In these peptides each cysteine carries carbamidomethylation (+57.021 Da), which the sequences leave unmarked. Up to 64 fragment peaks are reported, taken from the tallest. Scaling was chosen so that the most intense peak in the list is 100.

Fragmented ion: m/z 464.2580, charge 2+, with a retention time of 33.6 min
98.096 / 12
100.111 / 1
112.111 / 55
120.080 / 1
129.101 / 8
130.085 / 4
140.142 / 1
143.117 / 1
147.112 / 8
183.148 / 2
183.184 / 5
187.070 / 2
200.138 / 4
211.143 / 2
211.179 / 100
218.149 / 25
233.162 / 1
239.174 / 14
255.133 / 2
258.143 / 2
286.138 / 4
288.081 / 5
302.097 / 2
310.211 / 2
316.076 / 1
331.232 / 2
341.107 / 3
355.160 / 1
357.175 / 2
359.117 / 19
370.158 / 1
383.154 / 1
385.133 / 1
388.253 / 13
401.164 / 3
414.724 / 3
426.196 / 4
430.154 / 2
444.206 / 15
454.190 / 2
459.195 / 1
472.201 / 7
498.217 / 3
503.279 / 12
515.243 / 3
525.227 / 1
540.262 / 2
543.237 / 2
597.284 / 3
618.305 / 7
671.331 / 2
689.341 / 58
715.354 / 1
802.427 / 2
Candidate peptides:
1) [Delta:H(2)C(2)]-VIADDGIAK | high
Monoisotopic mass: 926.5073 Da | Error: -6.3 ppm | Bond coverage: 8 of 8 | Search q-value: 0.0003 | From protein: ATP synthase subunit alpha (atpA, A5FL34) | Protein's organism: Flavobacterium johnsoniae | Observed mass: 926.501 Da | Stretches of unproven order: none
Annotated peaks:
98.096 / 12 = a_1+
100.111 / 1 = unknown
112.111 / 55 = unknown
120.080 / 1 = unknown
129.101 / 8 = y_1-H2O+
130.085 / 4 = y_1-NH3+
140.142 / 1 = unknown
143.117 / 1 = unknown
147.112 / 8 = y_1+
183.148 / 2 = unknown
183.184 / 5 = unknown
187.070 / 2 = int. AD
200.138 / 4 = y_2-H2O+
211.143 / 2 = unknown
211.179 / 100 = a_2+
218.149 / 25 = y_2+
233.162 / 1 = unknown
239.174 / 14 = b_2+
255.133 / 2 = unknown
258.143 / 2 = unknown
286.138 / 4 = int. DGI
288.081 / 5 = int. DDG
302.097 / 2 = int. ADD
310.211 / 2 = b_3+
316.076 / 1 = unknown
331.232 / 2 = y_3+
341.107 / 3 = unknown
355.160 / 1 = unknown
357.175 / 2 = int. DGIA
359.117 / 19 = int. ADDG
370.158 / 1 = unknown
383.154 / 1 = unknown
385.133 / 1 = unknown
388.253 / 13 = y_4+
401.164 / 3 = int. DDGI
414.724 / 3 = unknown
426.196 / 4 = unknown
430.154 / 2 = unknown
444.206 / 15 = unknown
454.190 / 2 = unknown
459.195 / 1 = unknown
472.201 / 7 = unknown
498.217 / 3 = unknown
503.279 / 12 = y_5+
515.243 / 3 = unknown
525.227 / 1 = unknown
540.262 / 2 = b_5+
543.237 / 2 = unknown
597.284 / 3 = b_6+
618.305 / 7 = y_6+
671.331 / 2 = y_7-H2O+
689.341 / 58 = y_7+
715.354 / 1 = unknown
802.427 / 2 = y_8+

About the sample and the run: This sample is of Flavobacterium johnsoniae UW101 origin. Sample details: strain: UW101; material: soluble fraction; extract: SDS-PAGE gel bands, trypsin digest. Protease for the digest: trypsin. Instrument: Orbitrap Fusion Lumos.